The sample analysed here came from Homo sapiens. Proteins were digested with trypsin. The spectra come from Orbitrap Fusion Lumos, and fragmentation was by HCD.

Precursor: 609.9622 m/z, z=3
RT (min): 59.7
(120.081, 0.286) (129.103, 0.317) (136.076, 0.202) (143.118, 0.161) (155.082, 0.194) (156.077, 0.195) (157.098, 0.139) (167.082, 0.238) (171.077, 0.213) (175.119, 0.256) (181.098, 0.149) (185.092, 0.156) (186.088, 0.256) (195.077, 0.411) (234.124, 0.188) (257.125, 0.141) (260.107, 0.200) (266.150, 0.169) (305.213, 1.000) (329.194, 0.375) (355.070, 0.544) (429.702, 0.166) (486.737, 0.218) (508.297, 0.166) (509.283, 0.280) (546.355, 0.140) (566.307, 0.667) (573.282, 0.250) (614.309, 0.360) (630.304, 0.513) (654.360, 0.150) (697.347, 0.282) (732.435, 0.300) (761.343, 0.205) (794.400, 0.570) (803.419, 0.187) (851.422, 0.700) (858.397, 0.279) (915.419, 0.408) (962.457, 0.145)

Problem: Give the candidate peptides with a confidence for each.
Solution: {"AGGAQLGVMQGPMGPM[Oxidation]GPR": 0.95}

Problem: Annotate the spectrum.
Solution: y1 175.119; y3 329.194; y5 573.282; y6 630.304; y7 761.343; y8 858.397; y8(2+) 429.702; y9 915.419; b3 186.088; b4 257.125; b8 654.360; y5-CH4SO 509.283; y6-CH4SO 566.307; y7-CH4SO 697.347; y8-CH4SO 794.400; y9-CH4SO 851.422

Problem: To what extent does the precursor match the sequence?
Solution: Referenced to the computed m/z of 609.9603, the error is +3.2 ppm.

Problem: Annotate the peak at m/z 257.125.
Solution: The peak at m/z 257.125 belongs to b4, i.e. the first 4 residues (AGGA), charge 1+.

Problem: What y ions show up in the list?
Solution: y1, y3, y5, y6, y7, y8 and y9.